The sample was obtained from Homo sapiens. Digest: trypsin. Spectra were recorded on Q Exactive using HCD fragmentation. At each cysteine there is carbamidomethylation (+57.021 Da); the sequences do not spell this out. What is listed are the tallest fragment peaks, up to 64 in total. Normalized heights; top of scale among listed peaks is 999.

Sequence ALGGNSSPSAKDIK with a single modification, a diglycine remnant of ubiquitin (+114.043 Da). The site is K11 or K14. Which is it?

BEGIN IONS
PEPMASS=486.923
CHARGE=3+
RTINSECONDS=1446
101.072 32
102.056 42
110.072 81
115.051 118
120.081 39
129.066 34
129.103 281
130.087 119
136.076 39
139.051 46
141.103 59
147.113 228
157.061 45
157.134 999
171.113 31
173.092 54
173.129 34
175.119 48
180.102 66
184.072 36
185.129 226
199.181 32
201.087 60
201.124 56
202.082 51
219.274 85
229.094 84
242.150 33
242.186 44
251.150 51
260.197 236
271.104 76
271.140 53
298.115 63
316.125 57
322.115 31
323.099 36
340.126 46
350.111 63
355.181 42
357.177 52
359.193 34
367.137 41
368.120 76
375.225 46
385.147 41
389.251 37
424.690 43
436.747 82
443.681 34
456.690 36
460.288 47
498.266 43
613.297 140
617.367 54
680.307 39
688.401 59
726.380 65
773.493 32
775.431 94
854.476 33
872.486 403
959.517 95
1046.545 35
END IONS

With the modification on K11 there is a fit to y1 at 147.113, y2 at 260.197 and y3 at 375.225; with it on K14 there is not. With the modification at K11, the peptide reads ALGGNSSPSAK(gg)DIK.

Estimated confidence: very high
Annotated peaks: 115.051: int(GG) | 129.103: y1-H2O | 130.087: y1-NH3 | 147.113: y1 | 157.134: a2 | 171.113: int(LG) | 184.072: int(NS-H2O) | 185.129: b2 | 202.082: int(NS) | 229.094: int(GGN) | 242.150: b3 | 242.186: y2-H2O | 260.197: y2 | 316.125: int(GGNS) | 375.225: y3 | 436.747: y7++ | 498.266: int(PSAK(gg)) | 613.297: int(PSAK(gg)D) | 617.367: y4 | 688.401: y5 | 726.380: int(PSAK(gg)DI) | 775.431: y6 | 854.476: y7-H2O | 872.486: y7 | 959.517: y8 | 1046.545: y9